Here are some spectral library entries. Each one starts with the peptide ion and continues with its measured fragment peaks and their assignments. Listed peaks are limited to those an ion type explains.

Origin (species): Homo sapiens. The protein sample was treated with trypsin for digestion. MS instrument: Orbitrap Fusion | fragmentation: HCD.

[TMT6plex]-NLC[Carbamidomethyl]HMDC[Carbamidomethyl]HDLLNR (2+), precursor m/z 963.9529
110.071;5.83% [immonium H] 175.119;24.56% [y1] 230.170;29.12% [cleaved tag]
272.135;8.35% [y2-NH3] 289.162;8.67% [y2] 316.218;9.16% [a1]
344.213;49.90% [b1] 402.246;8.37% [y3] 413.123;4.74% [int(DC[Carbamidomethyl]H)]
429.302;19.58% [a2] 457.297;27.86% [b2] 498.303;4.68% [y4-NH3]
515.330;100.00% [y4] 589.333;13.88% [a3] 613.328;4.97% [y5-NH3]
617.328;36.02% [b3] 630.357;12.70% [y5] 706.790;60.39% [b9²⁺]
726.393;12.46% [a4] 754.388;27.44% [b4] 763.332;21.99% [b10²⁺]
767.416;10.51% [y6] 819.873;7.99% [b11²⁺] 857.432;4.32% [a5]
876.893;9.72% [b12²⁺] 885.430;15.97% [b5] 909.438;6.40% [y7-H2O]
910.426;9.70% [y7-NH3] 927.448;88.16% [y7] 954.945;16.54% [prec-H2O²⁺]
955.440;58.87% [prec-NH3²⁺] 1000.455;67.62% [b6] 1025.453;5.50% [y8-NH3]
1042.476;23.93% [y8] 1160.488;9.34% [b7] 1173.514;25.75% [y9]
1269.556;4.59% [a8] 1297.544;6.47% [b8] 1310.573;31.67% [y10]
1412.571;35.65% [b9] 1453.581;6.87% [y11-NH3] 1470.604;27.96% [y11]
1525.659;6.10% [b10] 1583.689;12.91% [y12] 1638.739;4.40% [b11]
Confidence: high